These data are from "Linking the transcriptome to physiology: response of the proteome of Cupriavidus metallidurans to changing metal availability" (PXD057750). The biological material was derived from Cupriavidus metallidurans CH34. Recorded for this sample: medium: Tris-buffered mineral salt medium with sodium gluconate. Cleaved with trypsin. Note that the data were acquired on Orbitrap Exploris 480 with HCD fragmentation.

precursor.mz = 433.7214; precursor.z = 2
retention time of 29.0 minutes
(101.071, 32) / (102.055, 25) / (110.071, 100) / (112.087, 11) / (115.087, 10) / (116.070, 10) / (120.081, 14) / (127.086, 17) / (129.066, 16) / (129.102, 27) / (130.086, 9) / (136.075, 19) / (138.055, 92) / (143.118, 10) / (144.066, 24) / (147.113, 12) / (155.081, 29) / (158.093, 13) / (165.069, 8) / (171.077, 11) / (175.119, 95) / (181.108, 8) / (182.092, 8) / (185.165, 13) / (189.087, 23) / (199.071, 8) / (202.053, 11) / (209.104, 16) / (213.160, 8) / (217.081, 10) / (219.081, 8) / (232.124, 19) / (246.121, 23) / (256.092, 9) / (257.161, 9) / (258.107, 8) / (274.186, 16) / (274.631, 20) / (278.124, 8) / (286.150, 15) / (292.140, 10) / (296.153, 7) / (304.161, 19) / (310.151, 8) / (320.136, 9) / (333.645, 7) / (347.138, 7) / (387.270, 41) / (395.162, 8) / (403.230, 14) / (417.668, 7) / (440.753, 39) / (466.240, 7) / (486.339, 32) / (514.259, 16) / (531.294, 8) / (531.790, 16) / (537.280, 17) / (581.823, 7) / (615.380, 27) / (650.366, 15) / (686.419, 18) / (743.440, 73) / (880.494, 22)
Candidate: TDLAQYR
Probability correct: 0.95
Next best: n/a
Modifications: none; Calculated monoisotopic mass: 865.4294 Da; Cleavages seen: 4 of 6; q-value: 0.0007; Species: Cupriavidus metallidurans; Precursor neutral mass: 865.428 Da
Peak labels:
  101.07 immonium Q
  112.09 immonium R-NH3
  136.08 immonium Y
  158.09 y1-NH3
  175.12 y1
  189.09 a2
  199.07 b2-H2O
  217.08 b2
  466.24 y3
  537.28 y4
  650.37 y5
Further peaks fit a co-eluting peptide: AM[Oxidation]QAHGAEVLVR (3+), giving b2 219.08, y2 274.19, b3 347.14, y3 387.27, y4 486.34, y5 615.38, y6 686.42, y7 743.44, y8 880.49